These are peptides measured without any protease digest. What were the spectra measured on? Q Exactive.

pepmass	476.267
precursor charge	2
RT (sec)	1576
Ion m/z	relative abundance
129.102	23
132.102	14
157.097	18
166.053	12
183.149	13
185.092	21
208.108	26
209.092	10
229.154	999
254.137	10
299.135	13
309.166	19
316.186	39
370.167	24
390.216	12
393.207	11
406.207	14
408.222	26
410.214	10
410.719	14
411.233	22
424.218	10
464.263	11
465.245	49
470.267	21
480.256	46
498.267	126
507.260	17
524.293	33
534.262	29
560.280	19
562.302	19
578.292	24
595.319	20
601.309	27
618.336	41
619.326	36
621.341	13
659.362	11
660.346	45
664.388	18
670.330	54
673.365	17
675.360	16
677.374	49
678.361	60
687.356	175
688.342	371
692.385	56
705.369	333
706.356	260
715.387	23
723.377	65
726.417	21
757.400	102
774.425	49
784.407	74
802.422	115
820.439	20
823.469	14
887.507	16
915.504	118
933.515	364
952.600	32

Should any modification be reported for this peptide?
Modifications to report: none.

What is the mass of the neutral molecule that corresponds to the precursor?
It is 950.519 Da, since (m/z − 1.00728) × 2 gives that value.

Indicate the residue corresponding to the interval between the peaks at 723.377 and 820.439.
Difference 97.062, in line with proline (P) (residue mass 97.053).

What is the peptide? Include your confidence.
QPKAGPGSPL [0.99]

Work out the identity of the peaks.
132.10 (y1), 157.10 (int SP-CO), 185.09 (int SP), 208.11 (b2-H2O), 209.09 (b2-NH3), 229.15 (y2), 299.14 (int GPGS), 316.19 (y3), 408.22 (b4-NH3), 410.72 (b9(2+)), 464.26 (b5-H2O), 465.25 (b5-NH3), 562.30 (b6-NH3), 618.34 (b7-H2O), 619.33 (b7-NH3), 705.37 (b8-H2O), 706.36 (b8-NH3), 723.38 (b8), 726.42 (y8), 802.42 (b9-H2O), 820.44 (b9), 823.47 (y9)

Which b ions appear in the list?
b8 and b9.

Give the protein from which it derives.
Tyrosine-protein phosphatase non-receptor type 6 (PTPN6, P29350), residues 153 to 162.

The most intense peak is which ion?
m/z 229.154 is identified as y2, representing the last 2 residues (PL), charge 1+.

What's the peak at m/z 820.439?
m/z 820.439 is due to b9, that is, the first 9 residues (QPKAGPGSP), charge 1+.